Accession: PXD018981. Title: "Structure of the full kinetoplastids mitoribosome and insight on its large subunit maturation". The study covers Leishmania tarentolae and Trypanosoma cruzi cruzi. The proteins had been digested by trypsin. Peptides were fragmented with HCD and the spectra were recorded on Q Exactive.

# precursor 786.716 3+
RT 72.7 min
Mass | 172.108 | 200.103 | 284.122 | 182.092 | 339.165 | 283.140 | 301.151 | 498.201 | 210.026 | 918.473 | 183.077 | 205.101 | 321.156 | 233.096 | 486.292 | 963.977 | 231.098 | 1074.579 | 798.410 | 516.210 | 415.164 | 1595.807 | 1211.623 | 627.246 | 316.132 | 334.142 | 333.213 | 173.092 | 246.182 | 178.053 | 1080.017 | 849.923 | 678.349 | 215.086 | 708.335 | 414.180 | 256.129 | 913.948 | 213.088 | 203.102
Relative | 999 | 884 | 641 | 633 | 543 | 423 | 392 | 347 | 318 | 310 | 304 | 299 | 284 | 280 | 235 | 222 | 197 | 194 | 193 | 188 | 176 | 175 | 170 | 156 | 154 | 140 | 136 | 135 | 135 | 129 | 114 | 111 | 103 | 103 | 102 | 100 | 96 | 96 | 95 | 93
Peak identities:
- 172.108: a2
- 173.092: internal-AT
- 182.092: b2-H2O
- 183.077: b2-NH3
- 200.103: b2
- 203.102: internal-TE-CO
- 205.101: internal-TM-CO
- 213.088: internal-TE-H2O
- 215.086: internal-TM-H2O
- 231.098: internal-TE
- 233.096: internal-TM
- 246.182: y2
- 283.140: b3-H2O
- 284.122: b3-NH3
- 301.151: b3
- 316.132: internal-TMT-H2O
- 333.213: y3
- 334.142: internal-TMT
- 414.180: b4-H2O
- 415.164: b4-NH3
- 516.210: b5-NH3
- 678.349: internal-PTWHR
- 708.335: y6
- 798.410: y13++
- 918.473: y8
- 963.977: y16++
- 1074.579: y9
- 1080.017: y18++
- 1211.623: y10
- 1595.807: y13
Hits:
1. QATMTETPTWHRPLQC(cam)SSVK (firm, 99%)
Modified residues: carbamidomethylation on C16
Elemental formula: C100H160N30O32S2
Monoisotopic mass: 2357.1256 Da
Share of listed intensity explained: 78%
Bonds covered: 10 of 19
Protein match: C2H2-type domain-containing protein (LtaPh_2903700, A0A640KKP7)
Measured neutral mass: 2357.126 Da